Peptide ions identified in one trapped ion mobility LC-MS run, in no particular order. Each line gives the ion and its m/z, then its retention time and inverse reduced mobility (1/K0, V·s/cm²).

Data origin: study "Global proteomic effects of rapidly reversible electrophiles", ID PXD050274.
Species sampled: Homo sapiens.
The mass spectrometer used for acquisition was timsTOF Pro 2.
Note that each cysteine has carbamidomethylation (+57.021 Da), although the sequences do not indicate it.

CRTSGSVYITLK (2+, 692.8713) RT 25.6 min; 1/K0 = 0.951
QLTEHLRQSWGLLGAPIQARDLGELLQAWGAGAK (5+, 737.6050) RT 48.6 min; 1/K0 = 0.941
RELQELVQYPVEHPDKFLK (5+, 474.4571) RT 32.8 min; 1/K0 = 0.801
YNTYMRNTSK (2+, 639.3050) RT 16.4 min; 1/K0 = 0.888
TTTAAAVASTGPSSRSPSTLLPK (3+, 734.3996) RT 28.2 min; 1/K0 = 0.958
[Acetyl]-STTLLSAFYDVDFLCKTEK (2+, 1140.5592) RT 53.5 min; 1/K0 = 1.265
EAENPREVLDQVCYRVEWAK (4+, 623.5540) RT 37.1 min; 1/K0 = 0.858
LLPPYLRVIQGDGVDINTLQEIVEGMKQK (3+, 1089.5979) RT 50.6 min; 1/K0 = 1.248
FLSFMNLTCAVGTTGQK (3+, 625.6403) RT 44.2 min; 1/K0 = 0.863
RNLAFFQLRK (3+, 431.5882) RT 28.6 min; 1/K0 = 0.735
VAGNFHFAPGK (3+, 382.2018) RT 24.8 min; 1/K0 = 0.746
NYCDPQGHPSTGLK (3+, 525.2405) RT 18.8 min; 1/K0 = 0.810
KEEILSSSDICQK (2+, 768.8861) RT 23.2 min; 1/K0 = 0.985
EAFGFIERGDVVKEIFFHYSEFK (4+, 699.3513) RT 45.9 min; 1/K0 = 0.900
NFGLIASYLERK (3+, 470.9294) RT 38.5 min; 1/K0 = 0.744
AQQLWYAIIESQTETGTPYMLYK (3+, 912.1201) RT 49.4 min; 1/K0 = 1.059
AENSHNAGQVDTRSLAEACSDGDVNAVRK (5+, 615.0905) RT 22.7 min; 1/K0 = 0.895
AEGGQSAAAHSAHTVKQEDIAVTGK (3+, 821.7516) RT 18.1 min; 1/K0 = 0.969
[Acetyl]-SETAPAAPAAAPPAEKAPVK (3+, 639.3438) RT 24.4 min; 1/K0 = 0.976
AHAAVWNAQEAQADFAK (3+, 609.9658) RT 28.5 min; 1/K0 = 0.881
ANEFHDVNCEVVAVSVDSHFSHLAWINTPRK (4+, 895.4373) RT 38.0 min; 1/K0 = 1.052
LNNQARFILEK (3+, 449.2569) RT 26.8 min; 1/K0 = 0.731
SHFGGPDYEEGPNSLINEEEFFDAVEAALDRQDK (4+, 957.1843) RT 49.6 min; 1/K0 = 1.048
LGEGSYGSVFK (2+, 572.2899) RT 29.7 min; 1/K0 = 0.870
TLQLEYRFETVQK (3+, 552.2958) RT 31.8 min; 1/K0 = 0.824
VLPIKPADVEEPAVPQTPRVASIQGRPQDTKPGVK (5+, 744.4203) RT 29.7 min; 1/K0 = 0.986
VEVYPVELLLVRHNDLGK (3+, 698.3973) RT 40.9 min; 1/K0 = 0.959
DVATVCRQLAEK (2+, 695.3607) RT 24.5 min; 1/K0 = 0.952
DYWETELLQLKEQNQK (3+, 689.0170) RT 38.8 min; 1/K0 = 0.907
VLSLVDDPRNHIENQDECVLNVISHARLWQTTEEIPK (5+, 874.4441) RT 43.7 min; 1/K0 = 1.042
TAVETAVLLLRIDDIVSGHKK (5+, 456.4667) RT 43.6 min; 1/K0 = 0.754
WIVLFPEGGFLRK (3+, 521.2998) RT 44.8 min; 1/K0 = 0.837
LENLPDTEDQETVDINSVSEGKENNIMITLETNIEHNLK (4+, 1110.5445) RT 46.4 min; 1/K0 = 1.218
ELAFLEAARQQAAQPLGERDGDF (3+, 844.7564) RT 40.4 min; 1/K0 = 0.939
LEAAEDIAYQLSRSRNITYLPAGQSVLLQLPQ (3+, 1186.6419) RT 47.7 min; 1/K0 = 1.137
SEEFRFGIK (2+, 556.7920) RT 28.8 min; 1/K0 = 0.864
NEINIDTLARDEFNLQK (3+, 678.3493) RT 38.5 min; 1/K0 = 0.837
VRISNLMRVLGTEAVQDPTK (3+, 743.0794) RT 36.1 min; 1/K0 = 0.922
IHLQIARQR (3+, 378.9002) RT 19.8 min; 1/K0 = 0.718
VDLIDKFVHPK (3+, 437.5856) RT 33.1 min; 1/K0 = 0.708
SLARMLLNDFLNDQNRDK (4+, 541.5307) RT 41.7 min; 1/K0 = 0.797
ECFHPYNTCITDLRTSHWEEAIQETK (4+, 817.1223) RT 34.1 min; 1/K0 = 0.987
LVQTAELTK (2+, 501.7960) RT 22.5 min; 1/K0 = 0.820
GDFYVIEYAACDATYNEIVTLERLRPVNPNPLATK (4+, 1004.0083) RT 50.5 min; 1/K0 = 1.086
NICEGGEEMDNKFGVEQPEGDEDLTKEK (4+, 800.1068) RT 28.4 min; 1/K0 = 0.999
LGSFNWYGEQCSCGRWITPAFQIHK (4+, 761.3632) RT 39.7 min; 1/K0 = 0.954
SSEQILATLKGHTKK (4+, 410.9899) RT 23.2 min; 1/K0 = 0.704
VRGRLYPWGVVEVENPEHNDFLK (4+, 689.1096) RT 35.5 min; 1/K0 = 0.945
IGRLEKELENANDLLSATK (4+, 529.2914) RT 34.5 min; 1/K0 = 0.778
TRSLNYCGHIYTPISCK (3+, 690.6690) RT 26.4 min; 1/K0 = 0.901
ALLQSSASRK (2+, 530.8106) RT 15.8 min; 1/K0 = 0.835
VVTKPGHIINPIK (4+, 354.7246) RT 22.5 min; 1/K0 = 0.714
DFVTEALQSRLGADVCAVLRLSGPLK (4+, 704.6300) RT 53.3 min; 1/K0 = 0.920
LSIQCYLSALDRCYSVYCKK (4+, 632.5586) RT 41.7 min; 1/K0 = 0.839
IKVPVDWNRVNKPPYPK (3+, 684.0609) RT 28.8 min; 1/K0 = 0.901
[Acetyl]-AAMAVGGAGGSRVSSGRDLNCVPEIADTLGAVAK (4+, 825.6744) RT 40.8 min; 1/K0 = 1.047
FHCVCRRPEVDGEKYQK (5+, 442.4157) RT 16.8 min; 1/K0 = 0.763
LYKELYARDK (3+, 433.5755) RT 19.5 min; 1/K0 = 0.716
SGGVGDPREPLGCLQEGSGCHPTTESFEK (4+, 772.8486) RT 28.8 min; 1/K0 = 0.938
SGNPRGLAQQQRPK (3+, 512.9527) RT 13.8 min; 1/K0 = 0.752
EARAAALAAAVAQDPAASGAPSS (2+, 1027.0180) RT 31.3 min; 1/K0 = 1.146